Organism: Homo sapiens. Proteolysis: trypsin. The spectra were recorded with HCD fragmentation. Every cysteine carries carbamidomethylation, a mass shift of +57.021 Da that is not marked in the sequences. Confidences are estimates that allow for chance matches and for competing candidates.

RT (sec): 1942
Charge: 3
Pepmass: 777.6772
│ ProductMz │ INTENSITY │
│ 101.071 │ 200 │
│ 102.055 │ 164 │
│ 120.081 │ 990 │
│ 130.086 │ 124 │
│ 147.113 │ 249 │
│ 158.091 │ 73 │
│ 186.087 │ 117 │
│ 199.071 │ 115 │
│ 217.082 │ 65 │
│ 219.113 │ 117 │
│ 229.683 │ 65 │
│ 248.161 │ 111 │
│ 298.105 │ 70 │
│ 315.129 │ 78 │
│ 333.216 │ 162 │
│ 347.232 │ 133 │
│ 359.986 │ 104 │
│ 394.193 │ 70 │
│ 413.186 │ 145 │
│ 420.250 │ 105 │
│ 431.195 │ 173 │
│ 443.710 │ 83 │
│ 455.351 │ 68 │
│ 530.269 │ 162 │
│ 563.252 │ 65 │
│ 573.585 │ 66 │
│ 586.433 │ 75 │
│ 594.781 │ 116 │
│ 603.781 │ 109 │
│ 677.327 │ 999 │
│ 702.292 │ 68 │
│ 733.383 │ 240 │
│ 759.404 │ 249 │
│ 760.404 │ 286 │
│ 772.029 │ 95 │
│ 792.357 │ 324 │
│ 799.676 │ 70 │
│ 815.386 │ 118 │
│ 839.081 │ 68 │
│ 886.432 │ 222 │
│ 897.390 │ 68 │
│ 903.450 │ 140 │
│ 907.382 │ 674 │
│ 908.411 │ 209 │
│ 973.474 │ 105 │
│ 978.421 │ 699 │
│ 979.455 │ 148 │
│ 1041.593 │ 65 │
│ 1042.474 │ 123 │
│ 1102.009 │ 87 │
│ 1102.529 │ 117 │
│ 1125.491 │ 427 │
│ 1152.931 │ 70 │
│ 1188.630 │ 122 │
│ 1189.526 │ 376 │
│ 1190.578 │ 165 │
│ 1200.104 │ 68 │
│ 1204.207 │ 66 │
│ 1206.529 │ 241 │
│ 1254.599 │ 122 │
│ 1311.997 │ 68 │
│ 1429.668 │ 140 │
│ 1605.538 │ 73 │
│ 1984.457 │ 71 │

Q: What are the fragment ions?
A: 101.07 -> a1 | 102.06 -> imm(E) | 120.08 -> imm(F) | 130.09 -> y1-NH3 | 147.11 -> y1 | 158.09 -> a2 | 186.09 -> b2 | 199.07 -> int SE-H2O | 217.08 -> int SE | 219.11 -> int FA | 298.11 -> b3-NH3 | 315.13 -> b3 | 333.22 -> y3 | 420.25 -> y4 | 443.71 -> b8-NH3 2+ | 563.25 -> y10 2+ | 594.78 -> b11-H2O 2+ | 603.78 -> b11 2+ | 677.33 -> y6 | 702.29 -> b6-NH3 | 792.36 -> y7 | 815.39 -> b7-NH3 | 903.45 -> b8 | 907.38 -> y8 | 978.42 -> y9 | 1125.49 -> y10 | 1189.53 -> b11-NH3 | 1206.53 -> b11

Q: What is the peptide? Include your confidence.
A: QGETM(+15.99)RIASSEFADDPCSSVK (very strong, 99%)